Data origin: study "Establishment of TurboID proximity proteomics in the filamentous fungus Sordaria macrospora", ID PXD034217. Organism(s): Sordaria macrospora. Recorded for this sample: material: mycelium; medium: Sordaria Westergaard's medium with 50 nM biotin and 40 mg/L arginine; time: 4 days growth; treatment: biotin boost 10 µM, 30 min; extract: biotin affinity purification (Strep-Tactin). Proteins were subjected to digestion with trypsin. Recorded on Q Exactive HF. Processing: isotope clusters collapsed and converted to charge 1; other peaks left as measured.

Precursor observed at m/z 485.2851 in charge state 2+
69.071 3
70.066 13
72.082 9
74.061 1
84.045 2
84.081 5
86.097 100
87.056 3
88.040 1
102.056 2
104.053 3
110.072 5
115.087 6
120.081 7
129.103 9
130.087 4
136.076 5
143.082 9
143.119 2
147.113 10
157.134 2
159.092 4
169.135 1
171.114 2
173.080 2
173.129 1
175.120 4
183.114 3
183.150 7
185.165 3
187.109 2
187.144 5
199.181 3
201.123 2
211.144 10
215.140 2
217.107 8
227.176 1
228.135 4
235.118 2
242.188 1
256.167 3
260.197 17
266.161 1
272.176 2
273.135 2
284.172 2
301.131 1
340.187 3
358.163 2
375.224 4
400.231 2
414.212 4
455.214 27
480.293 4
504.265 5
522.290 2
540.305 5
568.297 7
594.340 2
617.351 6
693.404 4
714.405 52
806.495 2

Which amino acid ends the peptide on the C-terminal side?
Residue: lysine (K).

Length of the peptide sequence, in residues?
It contains 9 residues.

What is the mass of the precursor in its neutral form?
Evaluating 2 × (m/z − 1.00728) gives 968.556 Da.

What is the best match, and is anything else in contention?
AAIPLEDIK
Estimated confidence: confident
Not ruled out: n/a

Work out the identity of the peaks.
70.07 is immonium P | 84.05 is immonium E-H2O | 84.08 is immonium K-NH3 | 86.10 is immonium L/I | 88.04 is immonium D | 102.06 is immonium E | 115.09 is a2+ | 129.10 is y1-H2O+ | 130.09 is y1-NH3+ | 143.08 is b2+ | 147.11 is y1+ | 183.15 is int IP-CO | 211.14 is int IP | 242.19 is y2-H2O+ | 256.17 is b3+ | 260.20 is y2+ | 340.19 is int PLE | 358.16 is int LED | 375.22 is y3+ | 455.21 is int PLED | 504.27 is y4+ | 568.30 is int PLEDI | 617.35 is y5+ | 714.41 is y6+

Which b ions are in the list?
b2 and b3.

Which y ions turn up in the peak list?
y1, y2, y3, y4, y5 and y6.

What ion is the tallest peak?
m/z 86.097: immonium L/I, the immonium ion of leucine or isoleucine.